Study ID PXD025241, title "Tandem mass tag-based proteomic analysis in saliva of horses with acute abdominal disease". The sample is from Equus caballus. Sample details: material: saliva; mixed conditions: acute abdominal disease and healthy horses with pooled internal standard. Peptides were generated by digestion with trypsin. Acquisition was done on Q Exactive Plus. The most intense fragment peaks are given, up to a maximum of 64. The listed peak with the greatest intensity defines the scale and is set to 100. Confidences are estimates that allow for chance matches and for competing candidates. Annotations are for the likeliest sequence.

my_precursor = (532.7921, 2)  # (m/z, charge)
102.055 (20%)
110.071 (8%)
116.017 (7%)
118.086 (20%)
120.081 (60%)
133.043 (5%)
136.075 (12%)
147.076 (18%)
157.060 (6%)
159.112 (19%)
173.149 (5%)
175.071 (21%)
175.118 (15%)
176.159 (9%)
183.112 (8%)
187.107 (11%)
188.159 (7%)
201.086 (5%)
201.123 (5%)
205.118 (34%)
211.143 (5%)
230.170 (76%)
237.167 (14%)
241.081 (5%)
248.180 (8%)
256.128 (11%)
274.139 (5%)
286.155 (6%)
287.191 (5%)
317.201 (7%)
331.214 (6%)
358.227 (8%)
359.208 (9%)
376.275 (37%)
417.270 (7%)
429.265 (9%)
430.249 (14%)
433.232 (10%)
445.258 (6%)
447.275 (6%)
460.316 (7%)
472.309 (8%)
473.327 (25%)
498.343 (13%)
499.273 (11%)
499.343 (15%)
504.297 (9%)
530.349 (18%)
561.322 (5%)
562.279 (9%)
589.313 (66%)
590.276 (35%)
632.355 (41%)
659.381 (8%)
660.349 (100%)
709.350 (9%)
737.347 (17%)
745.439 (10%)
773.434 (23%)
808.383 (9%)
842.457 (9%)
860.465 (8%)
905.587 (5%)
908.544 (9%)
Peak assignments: y1 +V = 118.086, y2 +S = 205.118, b1 +[TMT6plex]-G = 287.191, b3 +TG = 445.258, b5 +SG = 589.313, b6 +A = 660.349, b7 +L = 773.434, b8 +S = 860.465, y2-H2O = 187.107, y3-H2O = 274.139, b8-H2O = 842.457, a5 = 561.322, a6 = 632.355, a7 = 745.439, whole tag = 230.170
Likeliest peptide: [TMT6plex]-GTGSGALSSV (very high)
PTMs: a TMT 6/10/11-plex tag on the N-terminus | Molecular formula: C41[13C]4H78N11[15N]O17 | Precursor error: -1.5 ppm | Matched intensity: 41% | Cleavages seen: 7 of 9 | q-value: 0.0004 | Source protein: Polymeric immunoglobulin receptor (PIGR, A0A9L0T780) | Precursor neutral mass: 1063.570 Da | Specificity: one end was not made by the enzyme | Order taken from the database: T2-G3, S4-G5